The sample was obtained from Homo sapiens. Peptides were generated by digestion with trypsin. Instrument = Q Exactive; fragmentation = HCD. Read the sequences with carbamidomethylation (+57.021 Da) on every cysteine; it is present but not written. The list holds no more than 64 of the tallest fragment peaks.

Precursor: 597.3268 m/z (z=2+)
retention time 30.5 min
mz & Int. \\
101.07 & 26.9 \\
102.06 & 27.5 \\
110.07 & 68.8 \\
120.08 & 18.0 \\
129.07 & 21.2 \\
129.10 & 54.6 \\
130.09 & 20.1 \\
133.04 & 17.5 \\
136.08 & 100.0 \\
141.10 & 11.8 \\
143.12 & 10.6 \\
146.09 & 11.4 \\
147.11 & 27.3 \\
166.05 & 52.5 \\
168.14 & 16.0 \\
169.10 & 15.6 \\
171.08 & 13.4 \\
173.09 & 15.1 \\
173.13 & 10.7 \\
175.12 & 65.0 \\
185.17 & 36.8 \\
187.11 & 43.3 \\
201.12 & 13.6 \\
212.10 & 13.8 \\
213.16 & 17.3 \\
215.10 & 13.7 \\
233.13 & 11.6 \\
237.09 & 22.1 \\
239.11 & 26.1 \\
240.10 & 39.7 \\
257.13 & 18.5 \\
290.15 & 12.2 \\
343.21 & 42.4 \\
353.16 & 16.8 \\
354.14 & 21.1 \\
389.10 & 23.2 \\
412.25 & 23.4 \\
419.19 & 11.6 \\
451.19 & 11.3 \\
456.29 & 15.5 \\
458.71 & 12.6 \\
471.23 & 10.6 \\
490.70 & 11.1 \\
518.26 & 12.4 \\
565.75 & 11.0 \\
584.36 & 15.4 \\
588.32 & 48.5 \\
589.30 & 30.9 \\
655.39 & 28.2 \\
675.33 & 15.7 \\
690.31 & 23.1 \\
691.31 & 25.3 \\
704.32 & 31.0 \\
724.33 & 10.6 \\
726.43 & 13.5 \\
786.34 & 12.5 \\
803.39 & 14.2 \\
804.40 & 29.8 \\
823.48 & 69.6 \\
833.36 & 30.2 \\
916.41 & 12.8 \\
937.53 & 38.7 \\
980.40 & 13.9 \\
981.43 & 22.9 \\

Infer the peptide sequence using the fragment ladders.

The neutral mass of the precursor (m/z 597.3268, 2+) is 1192.639 Da.

y series (read from the C-terminus; start 19.018, water plus a proton):
y1 175.12: +156.10 = R
y3 343.21: +168.09 = a mass that would fit A + P
y4 456.29: +113.08 = L/I
y5 584.36: +128.07 = Q
y6 655.39: +71.03 = A
y7 726.43: +71.04 = A
y8 823.48: +97.05 = P
y9 937.53: +114.05 = N
From the final y ion to the full peptide (MH+): 256.12 = possibly Q + Q

These steps get as far as <gap 256.12>NPAAQL<gap 168.09>R, leaving the gaps open. Mass does not tell L from I, so L stands for either.

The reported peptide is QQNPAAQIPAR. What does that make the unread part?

QQ weighs 256.117, for the gap of 256.12.
PA weighs 168.090, for the gap of 168.09.
The whole peptide comes to 1192.631 Da, against 1192.639 measured.

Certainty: 99%
Fragment assignments:
823.48	y8
175.12	y1
588.32	p-18^2+
343.21	y3
240.10	b2-17
937.53	y9
655.39	y6
101.07	a1
239.11	b2-18
412.25	y8^2+
354.14	b3-17
257.13	b2
353.16	b3-18
456.29	y4
584.36	y5
726.43	y7
451.19	b4-17